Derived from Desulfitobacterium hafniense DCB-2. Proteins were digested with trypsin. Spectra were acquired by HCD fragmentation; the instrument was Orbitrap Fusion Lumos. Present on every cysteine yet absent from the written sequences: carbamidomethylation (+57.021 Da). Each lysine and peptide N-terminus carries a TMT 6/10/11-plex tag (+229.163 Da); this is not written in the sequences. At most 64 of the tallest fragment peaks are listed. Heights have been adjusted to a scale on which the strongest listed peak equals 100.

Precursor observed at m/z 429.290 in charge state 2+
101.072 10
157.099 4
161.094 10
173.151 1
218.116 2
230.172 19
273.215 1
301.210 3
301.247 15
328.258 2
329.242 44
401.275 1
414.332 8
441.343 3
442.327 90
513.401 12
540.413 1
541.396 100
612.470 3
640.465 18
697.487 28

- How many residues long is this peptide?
  The peptide is 7 residues long.

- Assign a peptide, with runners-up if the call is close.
  VIVVGAA [0.95]

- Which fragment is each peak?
  int. VG 157.099; y_2+ 161.094; y_3+ 218.116; whole tag 230.172; a_1+ 301.247; b_1+ 329.242; a_2+ 414.332; b_2+ 442.327; a_3+ 513.401; b_3+ 541.396; a_4+ 612.470; b_4+ 640.465; b_5+ 697.487

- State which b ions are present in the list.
  b1, b2, b3, b4 and b5.

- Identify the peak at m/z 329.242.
  m/z 329.242 is due to b_1+, that is, the first residue (V), charge 1+.